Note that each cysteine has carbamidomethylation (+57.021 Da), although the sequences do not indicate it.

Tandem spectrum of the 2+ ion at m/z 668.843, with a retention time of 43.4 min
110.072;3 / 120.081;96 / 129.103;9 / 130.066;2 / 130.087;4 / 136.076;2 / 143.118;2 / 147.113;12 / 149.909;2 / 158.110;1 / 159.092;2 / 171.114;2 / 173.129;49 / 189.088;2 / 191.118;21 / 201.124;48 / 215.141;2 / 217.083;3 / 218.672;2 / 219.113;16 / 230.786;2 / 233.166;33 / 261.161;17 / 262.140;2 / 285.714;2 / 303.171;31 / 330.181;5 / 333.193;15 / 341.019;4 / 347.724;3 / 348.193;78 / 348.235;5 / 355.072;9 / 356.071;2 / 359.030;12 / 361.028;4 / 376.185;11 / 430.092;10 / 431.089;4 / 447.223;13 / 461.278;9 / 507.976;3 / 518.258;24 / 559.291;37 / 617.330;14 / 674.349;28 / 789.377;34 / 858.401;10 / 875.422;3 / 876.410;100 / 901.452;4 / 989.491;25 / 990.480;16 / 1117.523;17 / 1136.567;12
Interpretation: SLFLSN[Deamidated]GVAANDK (high)
Chemical formula: C58H93N15O21
Calculated mass: 1335.6670 Da
From protein: Dual specificity protein phosphatase 21 (DUSP21, Q9H596)
Location: 28-40
Ion assignments:
120.08  immonium F
129.10  y1-H2O
130.09  y1-NH3
143.12  internal VA-CO
147.11  y1
171.11  internal VA
173.13  a2
201.12  b2
233.17  internal LF-CO
261.16  internal LF
262.14  y2
330.18  b3-H2O
348.19  b3
376.19  y3
447.22  y4
461.28  b4
518.26  y5
617.33  y6
674.35  y7
789.38  y8
858.40  y9-H2O
876.41  y9
989.49  y10
1136.57  y11

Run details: Sampled organism(s): Homo sapiens. Proteins were digested with trypsin. MS/MS fragmentation: HCD.